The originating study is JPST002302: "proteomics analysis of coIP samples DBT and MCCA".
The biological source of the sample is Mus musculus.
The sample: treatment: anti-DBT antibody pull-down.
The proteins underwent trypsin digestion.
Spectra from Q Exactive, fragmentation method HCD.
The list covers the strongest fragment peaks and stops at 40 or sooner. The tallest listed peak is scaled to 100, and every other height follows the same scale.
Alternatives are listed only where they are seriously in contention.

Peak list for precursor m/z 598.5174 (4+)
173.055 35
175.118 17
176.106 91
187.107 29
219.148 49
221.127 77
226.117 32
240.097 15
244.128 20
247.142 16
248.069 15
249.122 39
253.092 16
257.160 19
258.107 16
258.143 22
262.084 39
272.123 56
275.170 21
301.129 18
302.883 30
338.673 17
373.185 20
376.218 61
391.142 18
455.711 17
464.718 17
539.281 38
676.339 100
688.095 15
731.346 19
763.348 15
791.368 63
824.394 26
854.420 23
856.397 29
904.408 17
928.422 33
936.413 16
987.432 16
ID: GDVFTC[Carbamidomethyl]SVM[Oxidation]HEALHN[Deamidated]HYTQK
Assignment confidence: 0.98
Calculated monoisotopic mass: 2390.0420 Da
Precursor error: -0.6 ppm
Explained intensity: 79%
Bond coverage: 11 of 19
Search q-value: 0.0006
Precursor neutral mass: 2390.040 Da
Residues the ladder does not order: G1-D2, F4-T5, S7-V8, M9-L13, Q19-K20
Marked peaks: 275.170 = y2, 376.218 = y3, 539.281 = y4, 676.339 = y5, 338.673 = y5(2+), 226.117 = y5(3+), 791.368 = y6, 928.422 = y7, 464.718 = y7(2+), 763.348 = y12(2+), 856.397 = y14(2+), 936.413 = y15(2+), 173.055 = b2, 272.123 = b3, 257.160 = y2-H2O, 258.143 = y2-NH3, 455.711 = y7-H2O(2+), 731.346 = y12-CH4SO(2+), 824.394 = y14-CH4SO(2+), 904.408 = y15-CH4SO(2+), 244.128 = a3, 187.107 = internal SV, 219.148 = internal VF-CO, 221.127 = internal FT-CO, 247.142 = internal VF, 248.069 = internal C[Carbamidomethyl]S, 249.122 = internal FT, 253.092 = internal HN[Deamidated], 262.084 = internal TC[Carbamidomethyl], 301.129 = internal HY